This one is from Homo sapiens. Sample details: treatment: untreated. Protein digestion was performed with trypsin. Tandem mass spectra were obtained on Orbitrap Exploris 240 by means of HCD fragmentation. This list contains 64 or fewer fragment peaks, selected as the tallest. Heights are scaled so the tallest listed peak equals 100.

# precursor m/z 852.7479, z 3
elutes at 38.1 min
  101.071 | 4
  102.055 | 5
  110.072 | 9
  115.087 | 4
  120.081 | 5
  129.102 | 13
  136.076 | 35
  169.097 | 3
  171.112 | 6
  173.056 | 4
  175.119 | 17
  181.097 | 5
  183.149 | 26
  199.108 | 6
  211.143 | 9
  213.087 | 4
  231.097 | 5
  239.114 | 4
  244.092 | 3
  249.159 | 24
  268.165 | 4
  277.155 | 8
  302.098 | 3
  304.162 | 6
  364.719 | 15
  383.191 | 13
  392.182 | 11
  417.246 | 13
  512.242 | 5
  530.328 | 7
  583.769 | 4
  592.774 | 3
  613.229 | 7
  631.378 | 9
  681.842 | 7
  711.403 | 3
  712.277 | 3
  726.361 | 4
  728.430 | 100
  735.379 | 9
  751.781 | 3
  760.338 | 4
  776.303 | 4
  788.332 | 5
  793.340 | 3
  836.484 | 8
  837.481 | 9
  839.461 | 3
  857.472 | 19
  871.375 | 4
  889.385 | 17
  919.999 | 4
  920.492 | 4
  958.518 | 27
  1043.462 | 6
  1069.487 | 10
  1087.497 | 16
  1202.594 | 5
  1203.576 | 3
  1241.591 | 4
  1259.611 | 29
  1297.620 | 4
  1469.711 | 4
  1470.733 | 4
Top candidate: LYDMQHTPTPIGDETEPTIIER
P(correct): 0.99
Formula: C111H174N28O39S; Monoisotopic mass: 2555.2214 Da; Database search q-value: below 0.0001; Protein: GATOR2 complex protein MIOS (MIOS, Q9NXC5); Location: 295-316; Species: Homo sapiens
Peak annotations:
* 728.43 = y6
* 136.08 = Y immonium
* 1259.61 = y11
* 958.52 = y8
* 183.15 = internal PI-28
* 249.16 = a2
* 857.47 = y7
* 889.39 = b7
* 175.12 = y1
* 1087.50 = b9
* 364.72 = y6^2
* 383.19 = internal PIGD
* 417.25 = y3
* 392.18 = b3
* 1069.49 = b9-18
* 211.14 = internal PI
* 110.07 = H immonium
* 735.38 = y13^2
* 631.38 = y5
* 277.16 = b2
* 530.33 = y4
* 199.11 = internal TP
* 304.16 = y2
* 171.11 = internal IG
* 231.10 = internal ET
* 788.33 = b6
* 181.10 = internal TP-18
* 1202.59 = y10
* 102.06 = E immonium
* 239.11 = internal HT
* 213.09 = internal ET-18
* 268.17 = internal PIG
* 1241.59 = y11-18
* 583.77 = b10-18^2
* 1297.62 = b11
* 173.06 = internal GD
* 871.38 = b7-18
* 101.07 = Q immonium
* 592.77 = b10^2
* 711.40 = y6-17
* 302.10 = internal GDE
* 839.46 = y7-18